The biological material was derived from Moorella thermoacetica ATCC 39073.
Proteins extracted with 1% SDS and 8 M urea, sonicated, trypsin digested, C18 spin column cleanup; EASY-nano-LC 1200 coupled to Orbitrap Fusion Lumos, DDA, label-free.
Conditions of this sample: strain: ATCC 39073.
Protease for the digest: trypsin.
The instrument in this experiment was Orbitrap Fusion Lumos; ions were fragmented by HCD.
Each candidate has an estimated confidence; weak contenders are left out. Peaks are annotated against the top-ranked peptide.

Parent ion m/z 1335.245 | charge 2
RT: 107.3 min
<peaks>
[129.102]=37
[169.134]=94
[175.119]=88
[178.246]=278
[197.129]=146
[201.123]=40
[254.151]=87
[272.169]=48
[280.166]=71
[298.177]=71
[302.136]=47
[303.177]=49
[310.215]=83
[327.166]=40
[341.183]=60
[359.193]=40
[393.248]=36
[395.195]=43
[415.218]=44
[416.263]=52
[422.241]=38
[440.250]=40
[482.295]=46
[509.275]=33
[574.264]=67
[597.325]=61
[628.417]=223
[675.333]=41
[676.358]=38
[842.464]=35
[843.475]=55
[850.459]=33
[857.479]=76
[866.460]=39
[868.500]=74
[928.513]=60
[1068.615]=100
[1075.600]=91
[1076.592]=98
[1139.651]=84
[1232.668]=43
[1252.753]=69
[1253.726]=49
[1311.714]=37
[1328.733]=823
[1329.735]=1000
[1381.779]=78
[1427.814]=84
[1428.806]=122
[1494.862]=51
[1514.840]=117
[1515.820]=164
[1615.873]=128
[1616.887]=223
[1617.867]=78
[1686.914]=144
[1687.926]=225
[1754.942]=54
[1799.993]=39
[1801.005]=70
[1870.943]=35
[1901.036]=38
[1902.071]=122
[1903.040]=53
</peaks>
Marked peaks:
1329.735 y14 iso1
1328.733 y14
1687.926 y18 iso1
628.417 y6
1616.887 y17 iso1
1686.914 y18
1615.873 y17
1428.806 y15 iso1
1514.840 y16
1075.600 y11
175.119 y1
254.151 b3-H2O
1427.814 y15
857.479 y9
298.177 internal PVT
280.166 internal PVT-H2O
1801.005 y19 iso1
341.183 b4-H2O
928.513 y10
416.263 y4
303.177 y3
302.136 internal SVD
482.295 internal PVTLA
415.218 internal ISVD
359.193 b4
440.250 b5-H2O
1799.993 y19
1901.036 y20
1311.714 y14-NH3
Sequence: GTISVDPVTLATSVPGVFAGGDIVLGAR
Assignment confidence: 0.90
Modified residues: none
Chemical formula: C119H197N31O38
Calculated monoisotopic mass: 2668.4436 Da
Intensity explained: 63%
Observed mass: 2668.475 Da